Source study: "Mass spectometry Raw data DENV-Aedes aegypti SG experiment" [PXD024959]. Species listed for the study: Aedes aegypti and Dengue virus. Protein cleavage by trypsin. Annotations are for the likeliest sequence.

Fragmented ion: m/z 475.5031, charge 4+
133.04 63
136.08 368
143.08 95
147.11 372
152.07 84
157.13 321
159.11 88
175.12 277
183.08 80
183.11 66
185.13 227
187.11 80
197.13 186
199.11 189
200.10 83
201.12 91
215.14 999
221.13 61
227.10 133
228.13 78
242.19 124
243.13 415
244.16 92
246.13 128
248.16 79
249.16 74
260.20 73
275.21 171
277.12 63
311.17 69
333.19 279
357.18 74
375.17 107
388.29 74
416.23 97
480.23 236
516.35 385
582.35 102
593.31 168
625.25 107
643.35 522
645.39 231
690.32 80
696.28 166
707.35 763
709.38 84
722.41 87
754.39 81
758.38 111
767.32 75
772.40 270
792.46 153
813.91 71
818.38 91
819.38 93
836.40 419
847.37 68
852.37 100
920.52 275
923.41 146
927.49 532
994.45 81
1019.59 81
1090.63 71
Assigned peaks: y(1) +K = 147.11, y(2) +K = 275.21, y(3) +L = 388.29, y(5) +GA = 516.35, y(6) +E = 645.39, y(7) +F = 792.46, y(9) +GA = 920.52, y(10) +V = 1019.59, y(11) +A = 1090.63, y(15)++ = 758.38, b(2) +IA = 185.13, y(16)-NH3++ = 813.91, a(2) = 157.13, internal AVG = 228.13, imm. C(cam) = 133.04
Suggested sequence: IAAQC[Carbamidomethyl]GHAAVGAFEGALKK (99%)
Mods: carbamidomethylation on C5; Theoretical neutral mass: 1897.9833 Da; Explained intensity: 23%; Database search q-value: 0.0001; Protein match: peptidyl-tRNA hydrolase (AaeL_AAEL006066, Q177N9); Location: 77-95; Observed mass: 1897.983 Da